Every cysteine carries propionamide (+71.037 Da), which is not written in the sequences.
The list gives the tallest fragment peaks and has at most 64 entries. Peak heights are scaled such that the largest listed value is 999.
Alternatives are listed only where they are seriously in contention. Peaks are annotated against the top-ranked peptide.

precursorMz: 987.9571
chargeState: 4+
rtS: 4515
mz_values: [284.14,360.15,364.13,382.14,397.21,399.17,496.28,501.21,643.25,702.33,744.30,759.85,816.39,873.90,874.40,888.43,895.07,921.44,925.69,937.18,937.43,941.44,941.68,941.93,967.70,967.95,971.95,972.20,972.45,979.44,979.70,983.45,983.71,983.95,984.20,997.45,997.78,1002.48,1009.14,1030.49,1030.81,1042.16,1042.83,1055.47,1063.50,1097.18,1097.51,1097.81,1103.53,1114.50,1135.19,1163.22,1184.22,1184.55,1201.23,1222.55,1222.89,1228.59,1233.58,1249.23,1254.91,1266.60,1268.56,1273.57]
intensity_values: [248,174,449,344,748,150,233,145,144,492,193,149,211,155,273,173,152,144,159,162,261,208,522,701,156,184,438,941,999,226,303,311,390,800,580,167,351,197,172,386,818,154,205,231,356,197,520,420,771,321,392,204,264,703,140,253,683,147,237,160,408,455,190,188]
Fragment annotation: 972.45 [parent-64^4 M+2], 972.20 [parent-64^4 M+1], 983.95 [parent-17^4 M+1], 1103.53 [y9], 397.21 [y3], 1184.55 [y29^3 M+1], 1222.89 [y30^3 M+1], 984.20 [parent-17^4 M+2], 1097.51 [y27^3 M+1], 702.33 [y11^2], 1266.60 [y10], 971.95 [parent-64^4], 1254.91 [y31^3], 1135.19 [y28^3], 983.71 [parent-17^4], 1030.49 [y25^3], 1063.50 [y26^3], 997.78 [y24^3 M+1], 983.45 [parent-18^4], 874.40 [y14^2 M+1], 1184.22 [y29^3], 1222.55 [y30^3], 284.14 [b2], 496.28 [y4], 1055.47 [y17^2], 816.39 [y13^2], 941.44 [b8-18], 1002.48 [y8], 1097.18 [y27^3], 744.30 [b6-17], 1273.57 [b21^2], 360.15 [int. PDF], 888.43 [y7], 997.45 [y24^3], 873.90 [y14^2], 895.07 [b22^3], 399.17 [b3], 759.85 [y12^2], 643.25 [b5-17]
Top candidate: WPDFNTVVIRPQEQEM(ox)TDDLDHYTNTYQVYSK
P(correct): 0.99
PTMs: oxidation on M16 | Calculated monoisotopic mass: 3947.7948 Da | Cleavages seen: 19 of 31 | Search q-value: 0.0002 | Observed mass: 3947.799 Da

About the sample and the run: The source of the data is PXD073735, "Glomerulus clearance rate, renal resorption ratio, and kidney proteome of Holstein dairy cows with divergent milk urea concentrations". Organism(s): Bos taurus. Experimental condition: strain: German Holstein; material: kidney cortex and medulla; medium: total mixed ration, 15% crude protein. Cleavage enzyme: trypsin. Mass spectrometer used: Q Exactive HF.